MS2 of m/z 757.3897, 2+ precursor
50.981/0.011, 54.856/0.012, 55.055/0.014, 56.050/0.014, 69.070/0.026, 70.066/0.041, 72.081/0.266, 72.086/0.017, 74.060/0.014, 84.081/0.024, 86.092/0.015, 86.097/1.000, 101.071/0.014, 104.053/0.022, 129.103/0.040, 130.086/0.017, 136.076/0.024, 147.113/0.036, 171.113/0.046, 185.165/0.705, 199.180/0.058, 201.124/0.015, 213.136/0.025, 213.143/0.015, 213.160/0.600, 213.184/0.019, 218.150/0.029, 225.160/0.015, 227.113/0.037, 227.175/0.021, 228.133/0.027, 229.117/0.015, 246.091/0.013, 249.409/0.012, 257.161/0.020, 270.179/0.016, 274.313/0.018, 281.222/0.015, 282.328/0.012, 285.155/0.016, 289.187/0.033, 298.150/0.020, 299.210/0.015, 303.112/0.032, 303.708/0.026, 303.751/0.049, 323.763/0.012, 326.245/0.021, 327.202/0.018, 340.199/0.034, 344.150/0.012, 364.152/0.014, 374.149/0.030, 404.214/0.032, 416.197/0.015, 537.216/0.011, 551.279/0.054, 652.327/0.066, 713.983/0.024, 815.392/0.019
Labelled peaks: {"147.113": "y1 +K", "218.150": "y2 +A", "289.187": "y3 +A", "404.214": "y4 +D", "551.279": "y5 +F", "652.327": "y6 +T", "815.392": "y7 +Y", "213.160": "b2 +VI", "326.245": "b3 +I", "129.103": "y1-H2O", "130.086": "y1-NH3", "201.124": "y2-NH3", "185.165": "a2", "171.113": "int(IG)", "199.180": "int(II-CO)", "227.175": "int(II)", "228.133": "int(IGG)", "246.091": "int(GGM)", "285.155": "int(IGGG)", "303.112": "int(GGGM)", "364.152": "int(TFD)", "72.081": "imm V", "74.060": "imm T", "84.081": "imm K-NH3", "86.097": "imm L/I", "104.053": "imm M", "136.076": "imm Y"}
ID: VIIGGGMAYTFDAAK, 99%
PTMs: none | Calculated monoisotopic mass: 1512.7647 Da | Precursor error: +0.1 ppm | Share of listed intensity explained: 83% | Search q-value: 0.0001 | Protein: Phosphoglycerate kinase (pgk, A0A3F3H4C0) | Protein positions: 226-240 | Organism: Fructobacillus tropaeoli | Order taken from the database: V1-I2, G4-A8

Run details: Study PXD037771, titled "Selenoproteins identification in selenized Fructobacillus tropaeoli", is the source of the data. The sample material stems from Fructobacillus tropaeoli. Experimental condition: strain: CRL 2034; material: cell-free extract; medium: MRSf; time: 24 h growth; extract: size-exclusion chromatography selenium peak fraction, trypsin digest. The proteins were cleaved with trypsin. The measurements used Q Exactive HF as the mass spectrometer and HCD for fragmentation.